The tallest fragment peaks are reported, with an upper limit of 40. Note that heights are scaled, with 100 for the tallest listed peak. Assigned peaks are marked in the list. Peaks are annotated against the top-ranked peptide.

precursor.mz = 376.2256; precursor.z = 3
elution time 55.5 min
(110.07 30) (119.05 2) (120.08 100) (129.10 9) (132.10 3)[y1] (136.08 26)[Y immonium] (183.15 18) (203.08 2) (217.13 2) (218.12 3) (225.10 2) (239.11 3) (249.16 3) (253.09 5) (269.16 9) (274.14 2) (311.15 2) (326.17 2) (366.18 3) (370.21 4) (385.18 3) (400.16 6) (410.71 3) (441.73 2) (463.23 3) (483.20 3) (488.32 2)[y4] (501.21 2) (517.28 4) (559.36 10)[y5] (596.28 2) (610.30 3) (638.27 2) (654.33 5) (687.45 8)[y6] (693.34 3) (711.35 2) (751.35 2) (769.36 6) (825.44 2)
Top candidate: YYLKALRSL, probability 0.99
Modifications: none
Elemental formula: C54H87N13O13
Calculated monoisotopic mass: 1125.6546 Da
Explained intensity: 16%
Taxon: Homo sapiens
Measured neutral mass: 1125.655 Da
Likely co-fragmented peptide: FPIDHFTHI [z=3] - y2 269.16, y3 370.21, y4 517.28, b5 610.30, y5 654.33, y6 769.36

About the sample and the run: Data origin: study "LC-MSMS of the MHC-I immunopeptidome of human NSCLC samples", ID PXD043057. Sample: Homo sapiens. Recorded for this sample: material: lung tumor tissue; clinical group: non-small cell lung carcinoma; extract: MHC class I immunoprecipitation (W6/32), eluted peptides. Which protease was used? None; the peptides were measured undigested. The mass spectrometer used for acquisition was orbitrap.